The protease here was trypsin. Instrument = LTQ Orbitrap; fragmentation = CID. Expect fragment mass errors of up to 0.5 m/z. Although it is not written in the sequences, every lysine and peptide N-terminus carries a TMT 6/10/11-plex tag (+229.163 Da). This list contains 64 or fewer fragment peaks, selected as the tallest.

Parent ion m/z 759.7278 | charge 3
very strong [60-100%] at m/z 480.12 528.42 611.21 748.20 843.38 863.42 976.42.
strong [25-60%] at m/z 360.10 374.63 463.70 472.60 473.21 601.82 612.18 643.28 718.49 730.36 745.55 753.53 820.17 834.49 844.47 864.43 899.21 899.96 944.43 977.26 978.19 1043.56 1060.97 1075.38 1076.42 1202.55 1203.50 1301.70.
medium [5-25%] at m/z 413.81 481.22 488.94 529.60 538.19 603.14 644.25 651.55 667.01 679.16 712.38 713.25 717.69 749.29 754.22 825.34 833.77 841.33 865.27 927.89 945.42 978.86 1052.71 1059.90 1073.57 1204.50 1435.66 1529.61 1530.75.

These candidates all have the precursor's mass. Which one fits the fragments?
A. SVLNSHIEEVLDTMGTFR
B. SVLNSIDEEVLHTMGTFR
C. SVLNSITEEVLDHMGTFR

SVLNSITEEVLDHMGTFR, candidate C. Matches (b and y ions) = 11 for A, 12 for B and 26 for C.

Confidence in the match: 99%
Ions assigned: 374.63 y6++, 480.12 y4, 481.22 y4 M+1, 538.19 y9++, 601.82 b9++, 603.14 y10++, 611.21 y5, 612.18 y5 M+1, 643.28 b4, 651.55 b10++, 667.01 y11++, 712.38 b5-H2O, 717.69 y12++, 730.36 b5, 748.20 y6, 749.29 y6 M+1, 833.77 b13++, 843.38 b6, 844.47 b6 M+1, 863.42 y7, 864.43 y7 M+1, 899.96 b14++, 927.89 b15++, 944.43 b7, 945.42 b7 M+1, 976.42 y8, 977.26 y8 M+1, 978.86 b16++, 1073.57 b8, 1075.38 y9, 1076.42 y9 M+1, 1202.55 b9, 1203.50 b9 M+1, 1301.70 b10, 1529.61 y13-H2O or b12